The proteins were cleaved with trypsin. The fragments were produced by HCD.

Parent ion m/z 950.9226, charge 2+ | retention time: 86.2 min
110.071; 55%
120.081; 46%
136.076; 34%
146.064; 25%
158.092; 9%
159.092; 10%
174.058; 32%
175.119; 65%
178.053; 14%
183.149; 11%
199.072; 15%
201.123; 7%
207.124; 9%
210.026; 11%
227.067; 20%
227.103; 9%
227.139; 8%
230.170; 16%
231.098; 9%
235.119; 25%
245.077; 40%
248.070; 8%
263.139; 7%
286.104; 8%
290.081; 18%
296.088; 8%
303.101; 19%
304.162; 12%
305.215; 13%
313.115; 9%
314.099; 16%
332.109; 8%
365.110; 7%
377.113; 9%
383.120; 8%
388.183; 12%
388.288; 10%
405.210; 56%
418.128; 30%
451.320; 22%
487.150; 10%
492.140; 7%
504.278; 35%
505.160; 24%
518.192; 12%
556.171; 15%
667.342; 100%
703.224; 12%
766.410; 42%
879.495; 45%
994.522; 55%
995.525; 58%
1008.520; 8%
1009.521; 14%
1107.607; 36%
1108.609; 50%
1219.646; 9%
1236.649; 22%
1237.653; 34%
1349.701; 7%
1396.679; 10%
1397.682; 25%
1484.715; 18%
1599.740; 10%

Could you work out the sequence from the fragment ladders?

Given a precursor m/z of 950.9226 and a charge of 2+, the neutral mass equals 1899.831 Da.

y ladder as read from the C-terminus, with water plus a proton (19.018) as the base:
y1 175.119: +156.101 = R
y2 304.162: +129.043 = E
y3 405.210: +101.048 = T
y4 504.278: +99.068 = V
y5 667.342: +163.064 = Y
y6 766.410: +99.068 = V
y7 879.495: +113.085 = L/I
y8 994.522: +115.027 = D
y9 1107.607: +113.085 = L/I
y10 1236.649: +129.042 = E
y11 1396.679: +160.030 = C(+57.02)
The last y ion falls 504.16 short of MH+, which corresponds to an unassigned stretch

b series, N-terminal residue first, counted from a proton (1.007):
b1 174.058: +173.051 = M with the terminal +42.01
b2 303.101: +129.043 = E
b3 418.128: +115.027 = D
b4 505.160: +87.032 = S

Sequence matched: [+42.0106]-MEDSC[+57.0215]ELDLVYVTER (theoretical mass 1899.823 Da). The ladders do not distinguish L from I.

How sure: near certain, 99%
Fragment assignments: 136.076 -> immonium Y, 146.064 -> a1, 158.092 -> y1-NH3, 174.058 -> b1, 175.119 -> y1, 201.123 -> VT internal, 227.067 -> ED-H2O internal, 231.098 -> TE internal, 245.077 -> ED internal, 248.070 -> SC[+57.0215] internal, 263.139 -> VY internal, 290.081 -> C[+57.0215]E internal, 303.101 -> b2, 304.162 -> y2, 314.099 -> EDS-H2O internal, 332.109 -> EDS internal, 377.113 -> SC[+57.0215]E internal, 388.183 -> y3-NH3, 405.210 -> y3, 418.128 -> b3, 487.150 -> b4-H2O, 492.140 -> EDSC[+57.0215] internal, 504.278 -> y4, 505.160 -> b4, 518.192 -> C[+57.0215]ELD internal, 667.342 -> y5, 766.410 -> y6, 879.495 -> y7, 994.522 -> y8, 995.525 -> y8 isotope, 1107.607 -> y9, 1236.649 -> y10, 1396.679 -> y11